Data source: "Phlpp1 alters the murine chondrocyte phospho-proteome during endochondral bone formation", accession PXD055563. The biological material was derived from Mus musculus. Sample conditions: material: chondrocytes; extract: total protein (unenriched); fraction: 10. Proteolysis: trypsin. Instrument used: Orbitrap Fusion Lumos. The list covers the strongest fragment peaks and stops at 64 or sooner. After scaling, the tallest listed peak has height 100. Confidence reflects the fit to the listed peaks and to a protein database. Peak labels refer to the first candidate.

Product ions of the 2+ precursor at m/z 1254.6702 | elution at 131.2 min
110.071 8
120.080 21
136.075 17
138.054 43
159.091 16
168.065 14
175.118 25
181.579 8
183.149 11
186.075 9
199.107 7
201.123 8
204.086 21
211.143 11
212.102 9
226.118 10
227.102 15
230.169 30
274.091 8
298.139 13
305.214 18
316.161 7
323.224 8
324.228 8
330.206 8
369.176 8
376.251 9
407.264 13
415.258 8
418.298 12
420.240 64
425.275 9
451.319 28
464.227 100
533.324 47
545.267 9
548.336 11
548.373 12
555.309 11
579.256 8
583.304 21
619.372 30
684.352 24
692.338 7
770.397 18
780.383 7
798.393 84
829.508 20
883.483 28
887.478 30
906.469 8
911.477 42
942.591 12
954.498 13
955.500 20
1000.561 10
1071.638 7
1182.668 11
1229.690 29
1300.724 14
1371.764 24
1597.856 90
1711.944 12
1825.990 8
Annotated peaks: 175.12 y1, 464.23 y4, 579.26 y5, 692.34 y6, 906.47 y8, 1229.69 y11, 1300.72 y12, 1371.76 y13, 1597.86 y15, 420.24 b1, 583.30 b2, 684.35 b3, 798.39 b4, 911.48 b5, 316.16 y3-NH3, 780.38 b4-H2O, 555.31 a2, 770.40 a4, 883.48 a5, 183.15 internal LP-CO, 199.11 internal PE-CO, 211.14 internal LP, 227.10 internal PE, 298.14 internal PEA, 324.23 internal PLL, 369.18 internal PEAA, 425.28 internal PLLT, 136.08 Y immonium, 305.21 intact tag
Peptide matches:
  (tmtpro)-DYTNLPEAAPLLTILDMSAR | 0.99
Mods: a TMTpro tag on the N-terminus
Elemental formula: C105[13C]7H183N25[15N]2O35S
Precursor mass error: -0.3 ppm
Source protein: Nucleoredoxin (Nxn, P97346)
Species: Mus musculus
Observed mass: 2507.326 Da
Order taken from the database: P6-E7, P10-L12, T13-I14, M17-A19